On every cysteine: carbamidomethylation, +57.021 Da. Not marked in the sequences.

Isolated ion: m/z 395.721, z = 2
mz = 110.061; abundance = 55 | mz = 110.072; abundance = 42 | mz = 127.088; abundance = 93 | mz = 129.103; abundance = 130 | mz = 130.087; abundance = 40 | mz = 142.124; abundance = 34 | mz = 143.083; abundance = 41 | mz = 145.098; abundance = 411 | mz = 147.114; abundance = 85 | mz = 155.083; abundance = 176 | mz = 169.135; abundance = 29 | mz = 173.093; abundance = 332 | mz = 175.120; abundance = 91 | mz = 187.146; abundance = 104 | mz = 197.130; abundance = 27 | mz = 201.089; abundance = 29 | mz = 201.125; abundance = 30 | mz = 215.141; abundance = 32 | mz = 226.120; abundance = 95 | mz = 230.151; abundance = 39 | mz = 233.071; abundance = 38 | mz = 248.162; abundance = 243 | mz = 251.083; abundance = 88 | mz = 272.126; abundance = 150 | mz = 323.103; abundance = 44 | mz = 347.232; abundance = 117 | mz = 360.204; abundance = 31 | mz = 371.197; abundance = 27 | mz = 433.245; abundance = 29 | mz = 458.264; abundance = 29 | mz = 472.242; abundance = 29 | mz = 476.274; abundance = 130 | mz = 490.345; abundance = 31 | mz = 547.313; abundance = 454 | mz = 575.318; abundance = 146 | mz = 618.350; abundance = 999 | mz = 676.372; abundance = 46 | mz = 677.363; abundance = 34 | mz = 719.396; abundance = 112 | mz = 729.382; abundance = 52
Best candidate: ATAAEVTK 99%
PTMs: none | Molecular formula: C33H59N9O13 | Bond coverage: 7 of 7 | Neutral mass: 789.427 Da | Stretches of unproven order: none
Assigned peaks: 618.35 is y6 | 547.31 is y5 | 145.10 is a2 | 173.09 is b2 | 248.16 is y2 | 155.08 is b2-H2O | 272.13 is int(AAE) | 129.10 is y1-H2O | 476.27 is y4 | 347.23 is y3 | 719.40 is y7 | 226.12 is b3-H2O | 147.11 is y1 | 143.08 is int(AA) | 130.09 is y1-NH3 | 230.15 is y2-H2O | 360.20 is y7++ | 201.13 is int(VT) | 201.09 is int(AE) | 458.26 is y4-H2O | 371.20 is int(AAEV)

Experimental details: The sample was prepared from Homo sapiens. The method of fragmentation was HCD.